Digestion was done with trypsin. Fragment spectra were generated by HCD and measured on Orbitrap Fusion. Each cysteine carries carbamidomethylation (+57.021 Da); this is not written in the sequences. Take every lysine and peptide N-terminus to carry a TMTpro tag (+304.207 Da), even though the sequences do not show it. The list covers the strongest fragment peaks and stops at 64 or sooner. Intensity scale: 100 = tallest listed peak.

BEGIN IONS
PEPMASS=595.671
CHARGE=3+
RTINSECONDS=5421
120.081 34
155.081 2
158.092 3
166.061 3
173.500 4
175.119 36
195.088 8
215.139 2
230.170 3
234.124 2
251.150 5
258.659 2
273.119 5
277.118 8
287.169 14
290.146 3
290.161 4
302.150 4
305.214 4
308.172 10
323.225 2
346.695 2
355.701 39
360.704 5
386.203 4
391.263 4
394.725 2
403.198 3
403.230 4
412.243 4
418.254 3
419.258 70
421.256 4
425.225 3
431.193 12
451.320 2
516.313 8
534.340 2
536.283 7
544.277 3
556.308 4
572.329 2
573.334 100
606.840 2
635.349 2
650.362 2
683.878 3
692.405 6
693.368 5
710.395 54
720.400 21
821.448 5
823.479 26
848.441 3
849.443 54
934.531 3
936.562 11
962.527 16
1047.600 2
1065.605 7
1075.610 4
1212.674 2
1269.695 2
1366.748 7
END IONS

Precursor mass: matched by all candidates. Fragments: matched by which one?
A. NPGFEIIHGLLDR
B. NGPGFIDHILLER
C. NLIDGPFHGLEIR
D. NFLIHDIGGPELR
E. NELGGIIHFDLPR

Option A, NPGFEIIHGLLDR.

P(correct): 0.99
Ions assigned: 120.081 -> immonium F, 155.081 -> internal PG, 158.092 -> y1-NH3, 175.119 -> y1, 195.088 -> internal HG, 251.150 -> internal IH, 258.659 -> y4^2, 273.119 -> y2-NH3, 277.118 -> internal FE, 287.169 -> y5^2, 290.146 -> y2, 302.150 -> internal PGF, 305.214 -> intact tag, 308.172 -> internal IHG, 346.695 -> y6-H2O^2, 355.701 -> y6^2, 386.203 -> y3-NH3, 391.263 -> a1, 403.230 -> y3, 412.243 -> y7^2, 419.258 -> b1, 421.256 -> internal IIHG, 431.193 -> internal PGFE, 516.313 -> b2, 544.277 -> internal PGFEI, 556.308 -> b3-NH3, 573.334 -> b3, 606.840 -> b8^2, 635.349 -> b9^2, 683.878 -> y12^2, 692.405 -> a4, 693.368 -> y6-NH3, 710.395 -> y6, 720.400 -> b4, 821.448 -> a5, 823.479 -> y7, 849.443 -> b5, 934.531 -> a6, 936.562 -> y8, 962.527 -> b6, 1047.600 -> y9-H2O, 1065.605 -> y9, 1075.610 -> b7, 1212.674 -> b8, 1269.695 -> b9, 1366.748 -> y12